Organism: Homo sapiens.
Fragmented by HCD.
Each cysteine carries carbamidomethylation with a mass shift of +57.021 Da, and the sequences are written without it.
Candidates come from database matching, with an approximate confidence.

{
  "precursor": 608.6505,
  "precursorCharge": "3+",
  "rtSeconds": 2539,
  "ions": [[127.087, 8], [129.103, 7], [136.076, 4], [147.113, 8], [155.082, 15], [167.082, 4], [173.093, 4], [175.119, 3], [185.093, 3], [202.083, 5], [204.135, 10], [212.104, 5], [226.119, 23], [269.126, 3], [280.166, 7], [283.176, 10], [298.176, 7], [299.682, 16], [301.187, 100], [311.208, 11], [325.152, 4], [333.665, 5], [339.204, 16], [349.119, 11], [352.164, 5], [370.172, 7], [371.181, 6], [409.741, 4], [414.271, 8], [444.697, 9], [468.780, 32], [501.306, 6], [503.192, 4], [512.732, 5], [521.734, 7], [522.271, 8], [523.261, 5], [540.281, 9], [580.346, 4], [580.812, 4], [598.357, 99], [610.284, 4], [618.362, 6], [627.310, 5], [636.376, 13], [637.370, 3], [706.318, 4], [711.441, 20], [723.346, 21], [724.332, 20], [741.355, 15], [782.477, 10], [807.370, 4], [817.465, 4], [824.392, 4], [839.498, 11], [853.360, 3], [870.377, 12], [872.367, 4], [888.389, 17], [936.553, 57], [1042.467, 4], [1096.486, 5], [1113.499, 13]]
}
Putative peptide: GPNTGLSGGM(ox)PGALPSLPGK
How sure: near certain
Modified residues: oxidation on M10 | Calculated mass: 1822.9247 Da | Intensity explained: 84% | Bond coverage: 16 of 19 | Source protein: Mitochondrial import receptor subunit TOM22 homolog (TOMM22, Q9NS69) | Residues: 122-141 | Species: Homo sapiens
Marked peaks:
y1 147.113
y2 204.135
y3 301.187
y4 414.271
y5 501.306
y6 598.357
y6^2 299.682
y7 711.441
y8 782.477
y9 839.498
y10 936.553
y10^2 468.780
b2 155.082
b3 269.126
b4 370.172
b6 540.281
b7 627.310
b9 741.355
b10 888.389
b12 1042.467
b13 1113.499
y1-H2O 129.103
y3-H2O 283.176
y6-H2O 580.346
b4-H2O 352.164
b6-H2O 522.271
b7-NH3 610.284
b9-H2O 723.346
b9-NH3 724.332
b10-CH4SO 824.392
b10-H2O 870.377
a2 127.087
int(PS-H2O) 167.082
int(PS) 185.093
int(SGG) 202.083
int(PN) 212.104
int(PGA) 226.119
int(LPS-H2O) 280.166
int(LPS) 298.176
int(PGAL) 339.204
int(SGGM(ox)) 349.119